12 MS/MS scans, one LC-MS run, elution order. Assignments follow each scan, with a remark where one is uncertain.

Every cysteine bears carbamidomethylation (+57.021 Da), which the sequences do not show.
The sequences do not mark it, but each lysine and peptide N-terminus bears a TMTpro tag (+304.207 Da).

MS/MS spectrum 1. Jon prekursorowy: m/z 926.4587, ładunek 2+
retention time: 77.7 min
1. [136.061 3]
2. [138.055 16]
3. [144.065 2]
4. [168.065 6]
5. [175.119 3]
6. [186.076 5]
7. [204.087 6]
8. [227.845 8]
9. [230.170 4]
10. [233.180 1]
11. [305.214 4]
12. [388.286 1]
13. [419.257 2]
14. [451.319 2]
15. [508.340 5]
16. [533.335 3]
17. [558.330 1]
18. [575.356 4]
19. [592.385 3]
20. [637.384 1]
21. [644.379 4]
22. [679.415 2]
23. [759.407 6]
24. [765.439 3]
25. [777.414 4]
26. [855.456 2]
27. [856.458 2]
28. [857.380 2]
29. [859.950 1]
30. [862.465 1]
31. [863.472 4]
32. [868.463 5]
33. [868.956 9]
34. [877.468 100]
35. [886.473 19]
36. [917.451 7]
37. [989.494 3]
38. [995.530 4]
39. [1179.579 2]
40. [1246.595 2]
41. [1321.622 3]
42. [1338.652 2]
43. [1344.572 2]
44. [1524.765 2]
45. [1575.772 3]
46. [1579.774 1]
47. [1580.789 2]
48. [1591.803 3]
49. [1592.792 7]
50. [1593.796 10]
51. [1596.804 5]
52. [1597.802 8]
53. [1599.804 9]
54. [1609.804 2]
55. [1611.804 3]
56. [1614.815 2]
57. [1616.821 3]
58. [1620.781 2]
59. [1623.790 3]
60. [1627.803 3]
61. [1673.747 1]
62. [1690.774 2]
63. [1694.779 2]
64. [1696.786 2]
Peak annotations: 305.21 [tag ion]; 419.26 [b1]; 451.32 [y1]; 508.34 [y2]; 558.33 [b2-NH3]; 575.36 [b2]; 637.38 [y3]; 644.38 [b3-H3PO4]; 759.41 [b4-H3PO4]; 765.44 [y4]; 857.38 [b4]; 877.47 [prec-H3PO4²⁺]; 917.45 [prec-H2O²⁺]; 989.49 [b6-H3PO4]; 995.53 [y6]; 1179.58 [y8-H3PO4]; 1246.60 [b8-H3PO4]; 1344.57 [b8]
Plausible peptides:
* NRS[+79.9663]DTEQEGK	0.99
Modifications: phosphorylation on S3
Explained intensity: 45%
Cleavages seen: 7 of 9
Order not shown by the fragments: S3-D4, T5-E6

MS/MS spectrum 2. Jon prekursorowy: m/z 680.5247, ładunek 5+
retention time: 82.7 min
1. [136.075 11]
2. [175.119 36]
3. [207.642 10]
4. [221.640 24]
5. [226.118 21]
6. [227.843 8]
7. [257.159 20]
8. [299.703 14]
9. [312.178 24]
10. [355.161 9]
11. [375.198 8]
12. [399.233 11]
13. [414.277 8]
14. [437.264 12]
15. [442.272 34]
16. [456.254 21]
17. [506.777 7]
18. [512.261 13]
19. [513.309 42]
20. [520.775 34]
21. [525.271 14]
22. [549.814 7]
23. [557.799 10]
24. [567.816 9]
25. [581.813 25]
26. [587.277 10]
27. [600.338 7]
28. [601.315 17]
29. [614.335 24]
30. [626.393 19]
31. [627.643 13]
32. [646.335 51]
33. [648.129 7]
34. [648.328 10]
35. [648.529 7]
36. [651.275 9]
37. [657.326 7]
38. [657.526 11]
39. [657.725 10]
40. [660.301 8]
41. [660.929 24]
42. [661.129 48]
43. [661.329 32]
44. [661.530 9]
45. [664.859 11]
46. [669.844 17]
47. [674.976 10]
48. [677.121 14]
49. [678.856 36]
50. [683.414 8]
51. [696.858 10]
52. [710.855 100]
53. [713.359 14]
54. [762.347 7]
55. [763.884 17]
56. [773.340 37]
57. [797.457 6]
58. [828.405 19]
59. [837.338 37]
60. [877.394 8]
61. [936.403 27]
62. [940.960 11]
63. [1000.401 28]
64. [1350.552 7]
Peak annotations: 175.12 [y1]; 312.18 [y2]; 355.16 [int EPQ]; 437.26 [y4²⁺]; 525.27 [b7²⁺]; 557.80 [y7-H3PO4²⁺]; 581.81 [b8²⁺]; 601.32 [y8-H3PO4²⁺]; 646.34 [b9²⁺]; 660.30 [y14³⁺]; 660.93 [prec-H3PO4⁵⁺]; 661.13 [prec-H3PO4⁵⁺+i]; 661.33 [prec-H3PO4⁵⁺+2i]; 661.53 [prec-H3PO4⁵⁺+3i]; 669.84 [y9-H3PO4²⁺]; 677.12 [prec-NH3⁵⁺]; 710.86 [b10²⁺]; 713.36 [y10-H3PO4²⁺]; 762.35 [y10²⁺]; 763.88 [y11-H3PO4²⁺]; 828.41 [y12-H3PO4²⁺]; 877.39 [y12²⁺]; 940.96 [y14-H3PO4²⁺]
Plausible peptides:
* ARPM[+15.9949]EGSLEEPQETSHSGS[+79.9663]DKEHR	0.80
* ARPM[+15.9949]EGSLEEPQETSHS[+79.9663]GSDKEHR	0.15
Probably co-isolated: HAIGNNEYGEM[+15.9949]EAER, 3+, precursor 680.65. Ions: 375.20 [y3]; 513.31 [b2]; 626.39 [b3]; 651.28 [y5]; 683.41 [b4]; 797.46 [b5]; 837.34 [y7]; 1000.40 [y8]

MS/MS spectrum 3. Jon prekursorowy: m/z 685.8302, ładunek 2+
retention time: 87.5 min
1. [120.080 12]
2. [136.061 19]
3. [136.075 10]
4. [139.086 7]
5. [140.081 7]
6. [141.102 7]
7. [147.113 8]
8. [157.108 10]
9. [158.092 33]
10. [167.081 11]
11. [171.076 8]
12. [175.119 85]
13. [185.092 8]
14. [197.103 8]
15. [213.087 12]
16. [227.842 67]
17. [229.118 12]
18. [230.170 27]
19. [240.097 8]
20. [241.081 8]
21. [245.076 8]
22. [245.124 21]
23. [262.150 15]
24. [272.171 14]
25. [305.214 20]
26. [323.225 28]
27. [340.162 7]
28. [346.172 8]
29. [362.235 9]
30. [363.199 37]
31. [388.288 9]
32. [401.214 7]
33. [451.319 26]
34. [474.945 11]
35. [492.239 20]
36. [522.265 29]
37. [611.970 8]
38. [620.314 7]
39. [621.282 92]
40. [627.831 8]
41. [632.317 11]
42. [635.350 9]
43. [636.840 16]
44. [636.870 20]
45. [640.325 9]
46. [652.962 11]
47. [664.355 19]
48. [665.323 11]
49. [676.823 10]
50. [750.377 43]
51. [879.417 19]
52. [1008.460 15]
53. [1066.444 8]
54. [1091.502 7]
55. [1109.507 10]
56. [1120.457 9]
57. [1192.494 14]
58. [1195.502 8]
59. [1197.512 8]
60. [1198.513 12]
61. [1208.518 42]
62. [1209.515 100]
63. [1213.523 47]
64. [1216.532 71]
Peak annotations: 157.11 [y1-H2O]; 158.09 [y1-NH3]; 175.12 [y1]; 245.12 [y2-NH3]; 262.15 [y2]; 305.21 [tag ion]; 346.17 [y3-NH3]; 362.24 [b1]; 363.20 [y3]; 492.24 [y4]; 522.27 [b2]; 621.28 [y5]; 635.35 [b3]; 676.82 [prec-H2O²⁺]; 750.38 [b4]; 879.42 [b5]; 1008.46 [b6]; 1091.50 [b7-H2O]; 1109.51 [b7]
Plausible peptides:
* GCLDEETSR	0.99
Modifications: only the fixed ones
Explained intensity: 38%
Cleavages seen: 8 of 8
Order not shown by the fragments: none

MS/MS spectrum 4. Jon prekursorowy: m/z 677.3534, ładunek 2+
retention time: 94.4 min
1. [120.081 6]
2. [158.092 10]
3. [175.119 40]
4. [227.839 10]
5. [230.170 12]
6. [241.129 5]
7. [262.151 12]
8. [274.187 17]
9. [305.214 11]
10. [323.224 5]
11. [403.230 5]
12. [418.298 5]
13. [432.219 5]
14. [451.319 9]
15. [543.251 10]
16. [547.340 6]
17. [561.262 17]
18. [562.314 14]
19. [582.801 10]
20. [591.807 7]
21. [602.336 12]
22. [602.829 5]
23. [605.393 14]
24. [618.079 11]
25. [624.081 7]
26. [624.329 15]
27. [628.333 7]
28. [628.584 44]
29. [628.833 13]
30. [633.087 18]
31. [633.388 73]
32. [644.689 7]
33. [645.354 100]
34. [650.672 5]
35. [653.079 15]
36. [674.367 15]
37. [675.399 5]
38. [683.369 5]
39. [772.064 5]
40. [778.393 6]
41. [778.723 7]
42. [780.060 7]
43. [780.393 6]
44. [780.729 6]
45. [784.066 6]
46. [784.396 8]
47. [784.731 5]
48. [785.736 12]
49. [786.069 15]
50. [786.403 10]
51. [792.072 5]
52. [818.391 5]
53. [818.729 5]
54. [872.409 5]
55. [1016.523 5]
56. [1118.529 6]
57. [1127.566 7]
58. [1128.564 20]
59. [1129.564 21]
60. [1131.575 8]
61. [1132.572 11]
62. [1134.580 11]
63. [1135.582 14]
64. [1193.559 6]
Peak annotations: 158.09 [y1-NH3]; 175.12 [y1]; 274.19 [y2]; 305.21 [tag ion]; 403.23 [y3]; 418.30 [b1]; 547.34 [b2]; 645.35 [prec-CH4SO²⁺]; 675.40 [b3]; 872.41 [y7-CH4SO]; 1016.52 [b6-CH4SO]
Plausible peptides:
* IEQM[+15.9949]EEVR	0.90
Modifications: oxidation on M4
Explained intensity: 26%
Cleavages seen: 6 of 7
Order not shown by the fragments: M4-E5

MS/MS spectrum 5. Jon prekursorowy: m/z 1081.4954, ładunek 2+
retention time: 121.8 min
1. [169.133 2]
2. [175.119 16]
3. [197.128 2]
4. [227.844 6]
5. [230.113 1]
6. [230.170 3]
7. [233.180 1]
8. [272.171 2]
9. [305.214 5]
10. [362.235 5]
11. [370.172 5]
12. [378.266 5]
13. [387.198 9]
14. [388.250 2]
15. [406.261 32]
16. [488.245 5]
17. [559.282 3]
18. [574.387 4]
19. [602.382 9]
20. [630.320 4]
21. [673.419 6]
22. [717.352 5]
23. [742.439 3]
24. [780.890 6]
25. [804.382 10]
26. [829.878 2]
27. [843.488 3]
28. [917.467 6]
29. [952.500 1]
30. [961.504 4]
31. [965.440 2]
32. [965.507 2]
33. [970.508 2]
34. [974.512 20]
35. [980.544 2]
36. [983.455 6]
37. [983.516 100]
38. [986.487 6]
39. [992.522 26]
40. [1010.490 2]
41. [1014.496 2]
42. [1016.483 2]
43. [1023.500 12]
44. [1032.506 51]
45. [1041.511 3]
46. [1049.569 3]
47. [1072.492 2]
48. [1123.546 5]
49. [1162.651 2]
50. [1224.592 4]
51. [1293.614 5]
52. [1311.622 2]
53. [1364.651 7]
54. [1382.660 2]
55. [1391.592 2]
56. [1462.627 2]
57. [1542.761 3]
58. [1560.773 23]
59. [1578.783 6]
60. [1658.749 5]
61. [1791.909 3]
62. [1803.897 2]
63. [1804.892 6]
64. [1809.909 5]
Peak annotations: 169.13 [int PV-CO]; 175.12 [y1]; 197.13 [int PV]; 230.11 [int SAA]; 305.21 [tag ion]; 370.17 [y3-NH3]; 378.27 [a1]; 387.20 [y3]; 406.26 [b1]; 488.25 [y4]; 559.28 [y5]; 574.39 [a3]; 602.38 [b3]; 630.32 [y6]; 673.42 [b4]; 717.35 [y7]; 742.44 [b5-H3PO4]; 804.38 [y8]; 829.88 [y16-H3PO4²⁺]; 843.49 [b6-H3PO4]; 917.47 [y9]; 980.54 [b7-H3PO4]; 986.49 [y10-H3PO4]; 1032.51 [prec-H3PO4²⁺]; 1072.49 [prec-H2O²⁺]; 1123.55 [y11-H3PO4]; 1224.59 [y12-H3PO4]; 1391.59 [y13-H3PO4]; 1462.63 [y14-H3PO4]; 1658.75 [y16-H3PO4]
Plausible peptides:
* TPVAS[+79.9663]THS[+79.9663]ISSAATPDR	0.98
Modifications: phosphorylation on S5 and phosphorylation on S8
Explained intensity: 44%
Cleavages seen: 11 of 16
Order not shown by the fragments: P2-V3, S5-S8, P15-D16

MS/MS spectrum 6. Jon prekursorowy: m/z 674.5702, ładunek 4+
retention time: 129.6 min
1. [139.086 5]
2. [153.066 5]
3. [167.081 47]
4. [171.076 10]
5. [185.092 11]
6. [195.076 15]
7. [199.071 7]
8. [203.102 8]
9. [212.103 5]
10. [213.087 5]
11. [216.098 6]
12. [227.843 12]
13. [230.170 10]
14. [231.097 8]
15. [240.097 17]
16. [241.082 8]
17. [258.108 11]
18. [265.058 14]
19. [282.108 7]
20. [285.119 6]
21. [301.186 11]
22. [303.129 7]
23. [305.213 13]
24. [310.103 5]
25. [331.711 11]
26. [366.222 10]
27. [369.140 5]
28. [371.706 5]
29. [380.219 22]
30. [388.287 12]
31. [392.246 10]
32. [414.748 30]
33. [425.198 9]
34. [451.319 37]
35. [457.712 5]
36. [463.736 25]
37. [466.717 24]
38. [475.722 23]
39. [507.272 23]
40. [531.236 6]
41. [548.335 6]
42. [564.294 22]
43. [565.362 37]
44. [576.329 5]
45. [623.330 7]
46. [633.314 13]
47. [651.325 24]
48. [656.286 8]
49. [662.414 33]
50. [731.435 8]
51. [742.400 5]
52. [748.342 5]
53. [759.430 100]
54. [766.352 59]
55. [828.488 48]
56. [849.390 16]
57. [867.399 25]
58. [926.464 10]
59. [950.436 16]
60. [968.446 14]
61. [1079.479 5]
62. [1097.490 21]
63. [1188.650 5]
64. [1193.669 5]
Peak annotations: 185.09 [int TT-H2O]; 203.10 [int TT]; 212.10 [int PN]; 213.09 [int TE-H2O]; 216.10 [int TN]; 231.10 [int TE]; 240.10 [int EQ-H2O]; 258.11 [int EQ]; 265.06 [int PS[+79.9663]]; 285.12 [int STN-H2O]; 303.13 [int STN]; 305.21 [tag ion]; 331.71 [y3²⁺]; 366.22 [y4-H3PO4²⁺]; 392.25 [b1]; 414.75 [y5-H3PO4²⁺]; 451.32 [y1]; 463.74 [y5²⁺]; 507.27 [b2]; 548.34 [y2-NH3]; 564.29 [b3]; 565.36 [y2]; 623.33 [a4]; 633.31 [b4-H2O]; 651.33 [b4]; 662.41 [y3]; 731.44 [y4-H3PO4]; 748.34 [b5-H2O]; 766.35 [b5]; 828.49 [y5-H3PO4]; 849.39 [b6-H2O]; 867.40 [b6]; 926.46 [y5]; 950.44 [b7-H2O]; 968.45 [b7]; 1079.48 [b8-H2O]; 1097.49 [b8]
Plausible peptides:
* SDGSDTTEQESTNLPS[+79.9663]PNK	0.99
Modifications: phosphorylation on S16
Explained intensity: 62%
Cleavages seen: 12 of 18
Order not shown by the fragments: Q9-L14, P15-S16

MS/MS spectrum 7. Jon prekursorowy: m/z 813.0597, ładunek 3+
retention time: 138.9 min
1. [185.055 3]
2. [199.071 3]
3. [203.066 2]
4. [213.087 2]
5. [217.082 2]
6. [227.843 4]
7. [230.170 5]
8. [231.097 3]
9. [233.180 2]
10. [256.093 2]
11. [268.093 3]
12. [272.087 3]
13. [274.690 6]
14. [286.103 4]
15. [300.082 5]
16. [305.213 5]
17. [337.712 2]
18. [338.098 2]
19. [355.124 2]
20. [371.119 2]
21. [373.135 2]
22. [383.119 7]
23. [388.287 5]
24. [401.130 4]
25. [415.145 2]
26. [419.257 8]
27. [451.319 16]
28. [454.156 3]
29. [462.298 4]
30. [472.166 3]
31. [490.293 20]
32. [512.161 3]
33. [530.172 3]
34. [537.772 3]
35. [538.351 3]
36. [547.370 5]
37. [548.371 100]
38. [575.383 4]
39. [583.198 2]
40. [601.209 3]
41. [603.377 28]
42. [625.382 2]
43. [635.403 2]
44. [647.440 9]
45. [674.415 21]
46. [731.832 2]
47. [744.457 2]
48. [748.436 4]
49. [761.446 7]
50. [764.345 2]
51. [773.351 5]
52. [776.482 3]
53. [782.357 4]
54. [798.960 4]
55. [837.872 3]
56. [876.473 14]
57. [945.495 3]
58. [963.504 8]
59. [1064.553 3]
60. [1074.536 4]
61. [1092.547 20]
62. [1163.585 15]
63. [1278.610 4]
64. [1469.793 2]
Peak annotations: 185.06 [int SD-H2O]; 199.07 [int SE-H2O]; 203.07 [int SD]; 213.09 [int TE-H2O]; 217.08 [int SE]; 231.10 [int TE]; 274.69 [y2²⁺]; 305.21 [tag ion]; 419.26 [b1]; 451.32 [y1]; 462.30 [a2]; 490.29 [b2]; 548.37 [y2]; 575.38 [a3]; 603.38 [b3]; 647.44 [y3]; 674.42 [b4]; 761.45 [b5]; 776.48 [y4]; 876.47 [b6]; 945.50 [b7-H2O]; 963.50 [b7]; 1064.55 [a8]; 1074.54 [b8-H2O]; 1092.55 [b8]; 1163.59 [b9]; 1278.61 [b10]
Plausible peptides:
* NAIASDSEADS[+79.9663]DTEVPK	0.85
* NAIASDSEADSDT[+79.9663]EVPK	0.15
Modifications: phosphorylation on S11
Explained intensity: 73%
Cleavages seen: 14 of 16
Order not shown by the fragments: S11-T13

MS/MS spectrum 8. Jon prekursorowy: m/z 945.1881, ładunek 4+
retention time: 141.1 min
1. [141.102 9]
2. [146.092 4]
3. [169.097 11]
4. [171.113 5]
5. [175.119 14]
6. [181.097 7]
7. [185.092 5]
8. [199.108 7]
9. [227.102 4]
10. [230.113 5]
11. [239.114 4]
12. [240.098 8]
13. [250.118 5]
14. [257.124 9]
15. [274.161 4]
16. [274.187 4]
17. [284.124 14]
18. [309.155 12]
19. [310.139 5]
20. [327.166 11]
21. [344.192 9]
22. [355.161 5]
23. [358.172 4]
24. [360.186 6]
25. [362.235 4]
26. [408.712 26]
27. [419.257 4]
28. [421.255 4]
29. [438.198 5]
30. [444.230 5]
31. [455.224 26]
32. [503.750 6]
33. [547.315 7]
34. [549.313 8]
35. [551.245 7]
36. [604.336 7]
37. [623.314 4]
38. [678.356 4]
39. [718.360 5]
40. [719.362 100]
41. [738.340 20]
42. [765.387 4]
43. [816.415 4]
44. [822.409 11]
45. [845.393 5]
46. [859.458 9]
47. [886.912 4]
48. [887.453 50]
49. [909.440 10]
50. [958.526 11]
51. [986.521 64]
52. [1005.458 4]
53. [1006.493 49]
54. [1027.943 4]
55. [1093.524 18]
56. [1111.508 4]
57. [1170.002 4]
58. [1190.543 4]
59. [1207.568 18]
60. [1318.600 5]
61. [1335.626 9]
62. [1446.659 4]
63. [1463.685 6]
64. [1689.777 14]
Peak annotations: 141.10 [int PA-CO]; 169.10 [int PA]; 171.11 [int AV]; 175.12 [y1]; 181.10 [int PT-H2O]; 185.09 [int PS]; 199.11 [int PT]; 227.10 [int PE]; 230.11 [int TQ]; 257.12 [int QQ]; 274.19 [y2]; 284.12 [int DPA]; 309.16 [int PTQ-H2O]; 327.17 [int PTQ]; 355.16 [int PEQ]; 358.17 [int TQQ]; 362.24 [b1]; 419.26 [b2]; 421.26 [y3]; 455.22 [y8²⁺]; 503.75 [y9²⁺]; 547.32 [b3]; 549.31 [y4]; 604.34 [b4]; 623.31 [int PTQQPA]; 678.36 [y5]; 719.36 [b5]; 765.39 [y6]; 816.42 [b6]; 822.41 [y7]; 845.39 [y15²⁺]; 859.46 [a7]; 886.91 [y16-H3PO4²⁺]; 887.45 [b7]; 909.44 [y8]; 958.53 [a8]; 986.52 [b8]; 1006.49 [y9]; 1027.94 [y18²⁺]; 1093.52 [y10]; 1190.54 [y11-NH3]; 1207.57 [y11]; 1318.60 [y12-NH3]; 1335.63 [y12]; 1446.66 [y13-NH3]; 1463.69 [y13]; 1689.78 [y15]
Plausible peptides:
* GGQGDPAVPTQQPADPST[+79.9663]PEQQNSPSGSEQFVR	0.90
* GGQGDPAVPTQQPADPS[+79.9663]TPEQQNSPSGSEQFVR	0.05
Modifications: phosphorylation on T18
Explained intensity: 83%
Cleavages seen: 23 of 32
Order not shown by the fragments: P9-D15, P16-T18, P19-E20

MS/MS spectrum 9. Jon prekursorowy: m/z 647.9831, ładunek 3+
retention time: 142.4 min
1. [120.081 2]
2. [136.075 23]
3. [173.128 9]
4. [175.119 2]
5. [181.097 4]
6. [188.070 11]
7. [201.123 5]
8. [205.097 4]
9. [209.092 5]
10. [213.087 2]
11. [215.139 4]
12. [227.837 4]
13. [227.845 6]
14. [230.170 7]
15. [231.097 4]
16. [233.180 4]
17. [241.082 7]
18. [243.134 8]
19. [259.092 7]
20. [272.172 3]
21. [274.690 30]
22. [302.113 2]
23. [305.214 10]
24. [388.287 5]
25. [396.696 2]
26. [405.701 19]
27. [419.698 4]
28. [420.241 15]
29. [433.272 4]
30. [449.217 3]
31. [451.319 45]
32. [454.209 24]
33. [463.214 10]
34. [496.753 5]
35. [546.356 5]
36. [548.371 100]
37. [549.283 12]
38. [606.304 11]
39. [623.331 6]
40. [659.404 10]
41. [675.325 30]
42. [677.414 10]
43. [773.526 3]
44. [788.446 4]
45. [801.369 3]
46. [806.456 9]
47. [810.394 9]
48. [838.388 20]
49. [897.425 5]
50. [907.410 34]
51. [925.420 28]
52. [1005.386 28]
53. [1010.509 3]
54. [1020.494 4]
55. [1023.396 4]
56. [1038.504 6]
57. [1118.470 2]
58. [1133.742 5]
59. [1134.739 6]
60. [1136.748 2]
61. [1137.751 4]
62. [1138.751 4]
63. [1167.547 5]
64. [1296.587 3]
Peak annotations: 136.08 [immonium Y]; 173.13 [int SL-CO]; 201.12 [int SL]; 215.14 [int LE-CO]; 231.10 [int EE-CO]; 241.08 [int EE-H2O]; 243.13 [int LE]; 259.09 [int EE]; 274.69 [y2²⁺]; 305.21 [tag ion]; 420.24 [b1]; 451.32 [y1]; 548.37 [y2]; 549.28 [b2]; 606.30 [b3]; 659.40 [y3-H2O]; 675.33 [b4-H3PO4]; 677.41 [y3]; 788.45 [y4-H2O]; 806.46 [y4]; 838.39 [b5-H3PO4]; 925.42 [b6-H3PO4]; 1005.39 [b6-H2O]; 1023.40 [b6]; 1038.50 [b7-H3PO4]; 1118.47 [b7-H2O]; 1167.55 [b8-H3PO4]; 1296.59 [b9-H3PO4]
Plausible peptides:
* DEGS[+79.9663]YSLEEPK	0.99
Modifications: phosphorylation on S4
Explained intensity: 66%
Cleavages seen: 8 of 10
Order not shown by the fragments: S4-S6

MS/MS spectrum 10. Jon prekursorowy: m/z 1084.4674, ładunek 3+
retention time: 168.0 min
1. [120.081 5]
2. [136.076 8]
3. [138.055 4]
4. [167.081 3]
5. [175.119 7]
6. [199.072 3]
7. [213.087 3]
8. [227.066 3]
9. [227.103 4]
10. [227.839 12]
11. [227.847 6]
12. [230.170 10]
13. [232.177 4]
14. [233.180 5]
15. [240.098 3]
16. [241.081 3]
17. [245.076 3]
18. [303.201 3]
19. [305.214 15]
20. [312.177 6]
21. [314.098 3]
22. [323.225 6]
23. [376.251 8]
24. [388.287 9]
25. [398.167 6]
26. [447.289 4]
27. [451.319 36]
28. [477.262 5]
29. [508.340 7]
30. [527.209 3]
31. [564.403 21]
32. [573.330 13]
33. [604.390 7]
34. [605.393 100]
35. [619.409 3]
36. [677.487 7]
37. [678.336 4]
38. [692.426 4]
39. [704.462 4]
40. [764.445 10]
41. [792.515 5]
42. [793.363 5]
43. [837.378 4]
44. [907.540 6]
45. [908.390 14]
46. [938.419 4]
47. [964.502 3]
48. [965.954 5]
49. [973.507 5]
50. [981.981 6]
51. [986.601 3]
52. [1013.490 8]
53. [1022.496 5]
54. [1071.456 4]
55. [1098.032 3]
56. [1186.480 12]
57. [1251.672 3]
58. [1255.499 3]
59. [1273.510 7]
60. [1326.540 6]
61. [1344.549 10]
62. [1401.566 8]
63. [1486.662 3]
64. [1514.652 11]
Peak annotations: 136.08 [immonium Y]; 227.07 [int DE-H2O]; 245.08 [int DE]; 303.20 [y3²⁺]; 305.21 [tag ion]; 451.32 [y1]; 477.26 [b2]; 508.34 [y2]; 605.39 [y3]; 678.34 [b4]; 704.46 [y4]; 793.36 [b5]; 908.39 [b6]; 1071.46 [b7]; 1186.48 [b8]; 1255.50 [b9-H2O]; 1273.51 [b9]; 1326.54 [b10-H2O]; 1344.55 [b10]; 1401.57 [b11]; 1486.66 [a12]; 1514.65 [b12]
Plausible peptides:
* GDSNDDYDSAGLLSDEDCM[+15.9949]S[+79.9663]VPGK	0.60
* GDSNDDYDSAGLLS[+79.9663]DEDCM[+15.9949]SVPGK	0.35

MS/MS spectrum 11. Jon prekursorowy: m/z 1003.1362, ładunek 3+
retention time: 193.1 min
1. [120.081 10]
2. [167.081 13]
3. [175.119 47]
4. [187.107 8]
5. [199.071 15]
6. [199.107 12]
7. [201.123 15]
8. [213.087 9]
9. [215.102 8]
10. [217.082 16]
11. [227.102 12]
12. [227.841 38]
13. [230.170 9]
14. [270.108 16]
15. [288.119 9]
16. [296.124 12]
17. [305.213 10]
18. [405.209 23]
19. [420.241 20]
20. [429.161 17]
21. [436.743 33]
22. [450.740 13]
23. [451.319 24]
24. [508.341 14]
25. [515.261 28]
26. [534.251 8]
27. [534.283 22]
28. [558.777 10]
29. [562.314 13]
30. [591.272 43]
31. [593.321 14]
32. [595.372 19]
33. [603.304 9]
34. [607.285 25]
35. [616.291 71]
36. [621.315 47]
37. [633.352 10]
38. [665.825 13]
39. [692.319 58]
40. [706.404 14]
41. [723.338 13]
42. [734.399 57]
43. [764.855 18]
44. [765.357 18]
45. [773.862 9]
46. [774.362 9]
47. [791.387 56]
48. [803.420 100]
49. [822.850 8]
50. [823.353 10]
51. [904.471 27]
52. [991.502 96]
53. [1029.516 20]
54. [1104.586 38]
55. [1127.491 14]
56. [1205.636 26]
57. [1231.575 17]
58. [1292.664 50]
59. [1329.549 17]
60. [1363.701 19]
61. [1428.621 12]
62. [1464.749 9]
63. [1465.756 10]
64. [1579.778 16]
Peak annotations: 175.12 [y1]; 187.11 [int DV-CO]; 199.07 [int ES-H2O]; 199.11 [int PE-CO]; 201.12 [int SI]; 215.10 [int DV]; 217.08 [int ES]; 227.10 [int PE]; 270.11 [int DTA-H2O]; 288.12 [int DTA]; 305.21 [tag ion]; 405.21 [y3]; 420.24 [b1]; 429.16 [int PESD]; 534.25 [y4]; 534.28 [b2]; 591.27 [y5]; 593.32 [a3]; 603.30 [b3-H2O]; 621.32 [b3]; 692.32 [y6]; 706.40 [a4]; 734.40 [b4]; 774.36 [y7-NH3]; 791.39 [y7]; 803.42 [b5-H3PO4]; 904.47 [y8]; 991.50 [y9]; 1029.52 [b7-H3PO4]; 1104.59 [y10]; 1127.49 [b7]; 1205.64 [y11]; 1231.58 [b9-H3PO4]; 1292.66 [y12]; 1329.55 [b9]; 1363.70 [y13]; 1428.62 [b10]; 1464.75 [y14]; 1465.76 [y14+i]; 1579.78 [y15]
Plausible peptides:
* DNSIS[+79.9663]PESDVDTASTISLVTGETER	0.99
Modifications: phosphorylation on S5
Explained intensity: 70%
Cleavages seen: 20 of 24
Order not shown by the fragments: S5-E7, S8-D9, T23-E24

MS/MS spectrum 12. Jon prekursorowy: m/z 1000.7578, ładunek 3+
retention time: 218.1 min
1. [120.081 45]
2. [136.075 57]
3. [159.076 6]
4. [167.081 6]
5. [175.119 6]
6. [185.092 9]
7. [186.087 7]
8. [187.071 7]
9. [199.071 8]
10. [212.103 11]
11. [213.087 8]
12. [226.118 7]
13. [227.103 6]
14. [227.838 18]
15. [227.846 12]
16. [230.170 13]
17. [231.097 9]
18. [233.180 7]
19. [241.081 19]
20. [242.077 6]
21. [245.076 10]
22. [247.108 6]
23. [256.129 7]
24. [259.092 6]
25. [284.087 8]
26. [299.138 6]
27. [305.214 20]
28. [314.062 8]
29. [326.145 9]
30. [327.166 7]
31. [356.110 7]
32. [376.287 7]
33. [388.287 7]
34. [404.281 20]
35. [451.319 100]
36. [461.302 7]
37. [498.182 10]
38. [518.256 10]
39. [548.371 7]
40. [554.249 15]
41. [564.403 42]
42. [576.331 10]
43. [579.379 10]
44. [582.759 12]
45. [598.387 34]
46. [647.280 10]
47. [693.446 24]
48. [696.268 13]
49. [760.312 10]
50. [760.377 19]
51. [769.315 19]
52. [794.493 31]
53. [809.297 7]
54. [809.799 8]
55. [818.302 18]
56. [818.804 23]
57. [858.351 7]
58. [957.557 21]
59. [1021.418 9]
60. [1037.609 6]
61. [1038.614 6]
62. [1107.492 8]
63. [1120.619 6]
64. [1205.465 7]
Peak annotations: 120.08 [immonium F]; 136.08 [immonium Y]; 159.08 [int GE-CO]; 187.07 [int GE]; 213.09 [int TE-H2O]; 231.10 [int TE]; 241.08 [int EE-H2O]; 245.08 [int ED]; 259.09 [int EE]; 305.21 [tag ion]; 376.29 [a1]; 404.28 [b1]; 451.32 [y1]; 461.30 [b2]; 564.40 [y2]; 576.33 [b3]; 693.45 [y3]; 760.38 [b5-H3PO4]; 794.49 [y4]; 858.35 [b5]; 957.56 [y5]; 1021.42 [b6]; 1120.62 [y6]; 1205.47 [b8-H3PO4]
Plausible peptides:
* VGDS[+79.9663]DYS[+79.9663]DGEEDFYYTEIK	0.90
Modifications: phosphorylation on S4 and phosphorylation on S7
Explained intensity: 55%
Cleavages seen: 11 of 18
Order not shown by the fragments: S4-D5, S7-F13

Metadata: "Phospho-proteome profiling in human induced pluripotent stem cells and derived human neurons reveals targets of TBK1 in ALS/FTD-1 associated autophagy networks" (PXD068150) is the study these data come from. Species sampled: Homo sapiens. The sample: method: TMTpro 18-plex, Orbitrap HCD MS2. Proteolytic enzyme: trypsin. Fragmentation = HCD.